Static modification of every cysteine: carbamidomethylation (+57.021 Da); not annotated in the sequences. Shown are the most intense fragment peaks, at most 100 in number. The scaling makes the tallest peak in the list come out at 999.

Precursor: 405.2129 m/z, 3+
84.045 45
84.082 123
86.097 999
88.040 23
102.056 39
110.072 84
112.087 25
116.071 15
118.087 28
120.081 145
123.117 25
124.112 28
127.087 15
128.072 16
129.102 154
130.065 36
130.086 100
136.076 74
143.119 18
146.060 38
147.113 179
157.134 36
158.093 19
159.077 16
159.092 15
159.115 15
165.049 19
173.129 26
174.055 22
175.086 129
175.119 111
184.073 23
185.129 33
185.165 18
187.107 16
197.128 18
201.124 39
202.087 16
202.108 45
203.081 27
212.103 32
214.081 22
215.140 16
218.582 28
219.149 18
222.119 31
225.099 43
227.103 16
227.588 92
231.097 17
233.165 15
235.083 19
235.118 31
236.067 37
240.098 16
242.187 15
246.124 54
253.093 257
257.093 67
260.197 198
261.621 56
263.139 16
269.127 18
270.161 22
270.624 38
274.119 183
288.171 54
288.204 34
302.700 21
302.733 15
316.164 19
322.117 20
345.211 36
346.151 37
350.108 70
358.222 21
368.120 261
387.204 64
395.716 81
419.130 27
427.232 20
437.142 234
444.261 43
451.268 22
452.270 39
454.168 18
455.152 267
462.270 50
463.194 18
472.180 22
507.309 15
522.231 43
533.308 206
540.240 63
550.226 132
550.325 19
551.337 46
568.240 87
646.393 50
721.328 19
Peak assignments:
y1+ +K: 147.11
y2+ +L: 260.20
y3+ +W(ox): 462.27
y4+ +A: 533.31
y5+ +I: 646.39
b2+ +DH: 253.09
b3+ +D: 368.12
b4+ +S: 455.15
b5+ +I: 568.24
y1-H2O+: 129.10
y1-NH3+: 130.09
y2-H2O+: 242.19
y3-H2O+: 444.26
b2-H2O+: 235.08
b3-H2O+: 350.11
b4-H2O+: 437.14
b5-H2O+: 550.23
a1+: 88.04
a2+: 225.10
a5+: 540.24
IA-CO internal: 157.13
SI-CO internal: 173.13
IA internal: 185.13
SI internal: 201.12
AW(ox)-CO internal: 246.12
AW(ox) internal: 274.12
W(ox)L-CO internal: 288.17
W(ox)L internal: 316.16
IAW(ox) internal: 387.20
K-NH3 immonium: 84.08
L/I immonium: 86.10
H immonium: 110.07
W immonium: 159.09
Peptide call: DHDSIIAW(ox)LK
Probability correct: 90%
Modified residues: oxidation on W8
Calculated monoisotopic mass: 1212.6139 Da
Precursor error: +2.5 ppm
Intensity explained: 65%
Bonds covered: 8 of 9
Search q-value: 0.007
Source protein: Protein disulfide-isomerase 2 (pdi-2, Q17770)
Species: Caenorhabditis elegans

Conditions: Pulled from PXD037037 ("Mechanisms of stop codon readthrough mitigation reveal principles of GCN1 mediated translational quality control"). Species listed for the study: Caenorhabditis elegans and Homo sapiens. The peptides come from proteins digested with trypsin. Fragment spectra were generated by HCD and measured on Q Exactive HF.